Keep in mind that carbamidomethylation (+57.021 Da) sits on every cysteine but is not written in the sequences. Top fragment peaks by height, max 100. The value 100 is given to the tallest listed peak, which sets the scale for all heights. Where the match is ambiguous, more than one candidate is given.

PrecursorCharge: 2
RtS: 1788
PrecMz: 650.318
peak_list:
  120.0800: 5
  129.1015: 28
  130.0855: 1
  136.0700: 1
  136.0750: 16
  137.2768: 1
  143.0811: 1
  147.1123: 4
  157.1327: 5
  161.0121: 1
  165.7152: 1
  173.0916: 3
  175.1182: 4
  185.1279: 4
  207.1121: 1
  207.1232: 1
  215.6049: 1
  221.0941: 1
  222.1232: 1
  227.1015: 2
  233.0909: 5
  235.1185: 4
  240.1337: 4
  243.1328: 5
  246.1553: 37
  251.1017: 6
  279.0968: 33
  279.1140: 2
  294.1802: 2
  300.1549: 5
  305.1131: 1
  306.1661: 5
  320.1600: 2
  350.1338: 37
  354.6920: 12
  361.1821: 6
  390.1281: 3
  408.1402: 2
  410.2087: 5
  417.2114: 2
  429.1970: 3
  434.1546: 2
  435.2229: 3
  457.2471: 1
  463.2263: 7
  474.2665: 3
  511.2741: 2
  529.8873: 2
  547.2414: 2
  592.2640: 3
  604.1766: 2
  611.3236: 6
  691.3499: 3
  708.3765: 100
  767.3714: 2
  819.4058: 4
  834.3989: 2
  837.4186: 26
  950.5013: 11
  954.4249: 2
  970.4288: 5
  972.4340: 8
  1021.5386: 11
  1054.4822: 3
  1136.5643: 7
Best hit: YDALEPHIDAR (very high, 99%)
Formula: C57H86N16O19 | Monoisotopic mass: 1298.6255 Da | Bonds covered: 10 of 10 | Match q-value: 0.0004 | Taxon: Flavobacterium johnsoniae | Neutral mass: 1298.621 Da | Stretches of unproven order: none
Peak assignments: 136.0750 -> imm(Y) | 157.1327 -> internal AL-CO | 175.1182 -> y1 | 185.1279 -> internal AL | 207.1232 -> internal PH-CO | 227.1015 -> internal EP | 235.1185 -> internal PH | 243.1328 -> internal LE | 246.1553 -> y2 | 251.1017 -> a2 | 279.0968 -> b2 | 300.1549 -> internal DAL | 306.1661 -> y5^2 | 350.1338 -> b3 | 354.6920 -> y6^2 | 361.1821 -> y3 | 410.2087 -> y7-H2O^2 | 429.1970 -> internal DALE | 463.2263 -> internal PHID | 474.2665 -> y4 | 511.2741 -> y9^2 | 592.2640 -> b5 | 611.3236 -> y5 | 691.3499 -> y6-NH3 | 708.3765 -> y6 | 819.4058 -> y7-H2O | 837.4186 -> y7 | 950.5013 -> y8 | 1021.5386 -> y9 | 1054.4822 -> b9 | 1136.5643 -> y10

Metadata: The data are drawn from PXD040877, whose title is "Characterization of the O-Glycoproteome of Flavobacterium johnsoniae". The sample under study is from Flavobacterium johnsoniae UW101. Experimental condition: strain: UW101; extract: SDS-PAGE gel bands, trypsin digest. The proteins had been digested by trypsin. Instrument = Orbitrap Fusion Lumos.